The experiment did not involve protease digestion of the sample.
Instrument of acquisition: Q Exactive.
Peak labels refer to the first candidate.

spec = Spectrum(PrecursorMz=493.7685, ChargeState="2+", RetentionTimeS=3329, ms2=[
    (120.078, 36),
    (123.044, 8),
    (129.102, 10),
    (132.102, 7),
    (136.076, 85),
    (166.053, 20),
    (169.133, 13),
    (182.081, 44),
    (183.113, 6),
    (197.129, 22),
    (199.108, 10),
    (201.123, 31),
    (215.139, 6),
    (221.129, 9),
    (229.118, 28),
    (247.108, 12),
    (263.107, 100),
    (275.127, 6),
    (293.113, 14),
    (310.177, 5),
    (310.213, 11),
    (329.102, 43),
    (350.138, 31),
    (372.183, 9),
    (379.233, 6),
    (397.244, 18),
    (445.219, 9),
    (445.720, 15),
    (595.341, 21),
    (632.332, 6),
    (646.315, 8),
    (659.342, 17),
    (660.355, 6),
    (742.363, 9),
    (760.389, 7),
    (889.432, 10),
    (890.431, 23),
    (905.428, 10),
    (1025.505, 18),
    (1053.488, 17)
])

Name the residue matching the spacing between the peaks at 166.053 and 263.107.
Between the peaks lies a gap of 97.054, matching proline (P), for which the residue mass is 97.053.

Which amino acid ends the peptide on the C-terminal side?
Methionine, i.e. M.

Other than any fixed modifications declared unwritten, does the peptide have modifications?
Yes, record oxidation on M9.

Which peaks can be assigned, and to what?
166.053 = y1, 263.107 = y2, 350.138 = y3, 659.342 = y6, 229.118 = b2, 199.108 = y2-CH4SO, 595.341 = y6-CH4SO, 310.177 = b3-H2O, 201.123 = a2, 310.213 = internal-PVI, 397.244 = internal-PVIS

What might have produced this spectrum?
EVVPVISPM[Oxidation]
Reliability: 99%

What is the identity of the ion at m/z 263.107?
m/z 263.107: y2, the last 2 residues (PM), charge 1+.

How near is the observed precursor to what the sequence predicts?
theoretical_mz=493.7650; error=+7.1 ppm.

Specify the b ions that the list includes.
b2.